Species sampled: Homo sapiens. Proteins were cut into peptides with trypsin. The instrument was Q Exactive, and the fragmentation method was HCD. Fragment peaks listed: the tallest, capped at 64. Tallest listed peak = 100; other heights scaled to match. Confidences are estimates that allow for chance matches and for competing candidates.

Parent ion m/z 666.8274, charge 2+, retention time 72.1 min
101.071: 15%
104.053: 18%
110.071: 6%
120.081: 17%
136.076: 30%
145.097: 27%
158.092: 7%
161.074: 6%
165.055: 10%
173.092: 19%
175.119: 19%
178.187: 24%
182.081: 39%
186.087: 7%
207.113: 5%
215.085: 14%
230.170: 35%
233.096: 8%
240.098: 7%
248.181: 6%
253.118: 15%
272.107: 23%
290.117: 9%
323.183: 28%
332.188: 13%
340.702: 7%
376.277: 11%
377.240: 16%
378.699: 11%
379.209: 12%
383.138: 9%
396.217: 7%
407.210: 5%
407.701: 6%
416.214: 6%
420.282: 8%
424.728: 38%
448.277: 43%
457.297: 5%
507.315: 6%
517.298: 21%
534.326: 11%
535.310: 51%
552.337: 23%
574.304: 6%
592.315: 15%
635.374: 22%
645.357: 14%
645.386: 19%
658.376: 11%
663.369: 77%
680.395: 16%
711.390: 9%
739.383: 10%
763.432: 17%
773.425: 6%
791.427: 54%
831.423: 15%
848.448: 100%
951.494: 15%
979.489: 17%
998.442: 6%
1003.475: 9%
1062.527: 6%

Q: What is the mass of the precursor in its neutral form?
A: 1331.640 Da, found by subtracting 1.00728 from the m/z and multiplying the difference by 2.

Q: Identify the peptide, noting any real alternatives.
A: (+229.16)-FASQQGMTAY (99%)

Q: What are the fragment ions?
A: 101.07 imm(Q) | 104.05 imm(M) | 120.08 imm(F) | 136.08 imm(Y) | 145.10 internal TA-28 | 158.09 internal QG-28 | 173.09 internal TA | 182.08 y_1 | 186.09 internal QG | 215.09 internal MT-18 | 230.17 whole tag | 233.10 internal MT | 253.12 y_2 | 272.11 internal GMT-18 | 290.12 internal GMT | 377.24 b_1 | 420.28 a_2 | 448.28 b_2 | 507.32 a_3 | 517.30 b_3-18 | 535.31 b_3 | 635.37 a_4 | 645.36 b_4-18 | 663.37 b_4 | 763.43 a_5 | 791.43 b_5 | 831.42 b_6-17 | 848.45 b_6 | 951.49 a_7 | 979.49 b_7 | 1062.53 b_8-18

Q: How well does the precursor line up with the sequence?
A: The deviation from the calculated m/z of 666.8264 is +1.5 ppm.